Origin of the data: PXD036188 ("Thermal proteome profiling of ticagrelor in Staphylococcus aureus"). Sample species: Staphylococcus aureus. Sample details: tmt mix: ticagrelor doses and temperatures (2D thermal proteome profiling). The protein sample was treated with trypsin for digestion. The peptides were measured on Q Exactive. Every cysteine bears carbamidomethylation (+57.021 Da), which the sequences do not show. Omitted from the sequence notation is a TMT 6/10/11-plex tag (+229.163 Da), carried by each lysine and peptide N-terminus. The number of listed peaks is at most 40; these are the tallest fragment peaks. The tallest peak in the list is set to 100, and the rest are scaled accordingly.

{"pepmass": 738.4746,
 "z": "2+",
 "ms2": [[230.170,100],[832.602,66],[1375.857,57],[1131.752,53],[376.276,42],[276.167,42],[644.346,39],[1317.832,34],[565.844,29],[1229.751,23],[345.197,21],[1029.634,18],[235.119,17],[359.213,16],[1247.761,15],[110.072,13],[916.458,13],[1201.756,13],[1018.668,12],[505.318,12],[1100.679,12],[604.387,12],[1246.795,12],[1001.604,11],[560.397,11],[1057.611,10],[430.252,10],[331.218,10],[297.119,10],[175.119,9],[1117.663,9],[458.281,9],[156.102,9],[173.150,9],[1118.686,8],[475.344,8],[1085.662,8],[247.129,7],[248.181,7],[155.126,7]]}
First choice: DIADKVK 0.95
PTMs: only the fixed ones
Precursor mass error: +1.3 ppm
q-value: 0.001
Protein match: Uncharacterized protein SAV0385 (SAV0385, P60854)
Organism: Staphylococcus aureus
Observed mass: 1474.935 Da
Peak labels: [(376.28, "y1 +K"), (475.34, "y2 +V"), (832.60, "y3 +K"), (1018.67, "y5 +AD"), (1131.75, "y6 +I"), (345.20, "b1 +D"), (458.28, "b2 +I"), (644.35, "b4 +AD"), (1001.60, "b5 +K"), (1100.68, "b6 +V"), (230.17, "intact tag")]